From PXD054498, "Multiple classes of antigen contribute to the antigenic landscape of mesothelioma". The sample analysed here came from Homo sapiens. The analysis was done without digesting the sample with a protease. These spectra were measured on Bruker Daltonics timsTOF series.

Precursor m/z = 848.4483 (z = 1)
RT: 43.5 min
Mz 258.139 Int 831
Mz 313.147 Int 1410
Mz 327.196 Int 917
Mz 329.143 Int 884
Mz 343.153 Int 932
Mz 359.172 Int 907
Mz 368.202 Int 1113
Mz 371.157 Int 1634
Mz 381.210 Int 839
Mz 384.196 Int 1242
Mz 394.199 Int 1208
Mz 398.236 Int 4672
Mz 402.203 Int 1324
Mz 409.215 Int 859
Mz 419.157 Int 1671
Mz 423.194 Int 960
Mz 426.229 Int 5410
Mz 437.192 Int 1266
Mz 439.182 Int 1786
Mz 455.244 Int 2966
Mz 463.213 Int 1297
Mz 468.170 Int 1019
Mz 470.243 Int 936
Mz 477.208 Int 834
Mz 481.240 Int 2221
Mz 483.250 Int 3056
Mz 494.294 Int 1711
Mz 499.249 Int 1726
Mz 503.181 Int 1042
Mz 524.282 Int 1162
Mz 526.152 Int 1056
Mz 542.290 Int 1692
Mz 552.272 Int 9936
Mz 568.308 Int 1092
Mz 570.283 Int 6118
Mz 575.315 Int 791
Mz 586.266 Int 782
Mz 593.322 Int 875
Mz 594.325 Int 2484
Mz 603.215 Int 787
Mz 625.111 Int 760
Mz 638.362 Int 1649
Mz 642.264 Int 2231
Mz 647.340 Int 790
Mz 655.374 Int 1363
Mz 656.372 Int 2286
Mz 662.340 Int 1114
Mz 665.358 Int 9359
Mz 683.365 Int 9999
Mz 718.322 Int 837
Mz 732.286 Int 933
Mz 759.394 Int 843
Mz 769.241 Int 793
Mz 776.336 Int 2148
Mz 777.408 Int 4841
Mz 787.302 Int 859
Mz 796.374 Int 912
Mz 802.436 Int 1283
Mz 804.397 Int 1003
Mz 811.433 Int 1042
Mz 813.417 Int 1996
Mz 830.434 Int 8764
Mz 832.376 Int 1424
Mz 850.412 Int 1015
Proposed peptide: APSGIGSIF
Match confidence: confident
Modifications: none; Precursor error: -3.5 ppm; Backbone bonds with an ion: 7 of 8; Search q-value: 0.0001; Taxon: Homo sapiens; Measured neutral mass: 847.441 Da; Residues the ladder does not order: P2-S3
Labelled peaks: internal SGI (258.139), b4 (313.147), a5 (398.236), b5 (426.229), b6 (483.250), internal PSGIGS (499.249), a7 (542.290), b7-H2O (552.272), b7 (570.283), y6-H2O (575.315), y6 (593.322), a8 (655.374), y7-H2O (662.340), b8-H2O (665.358), b8 (683.365), y8-H2O (759.394), y8 (777.408), precursor-H2O (830.434)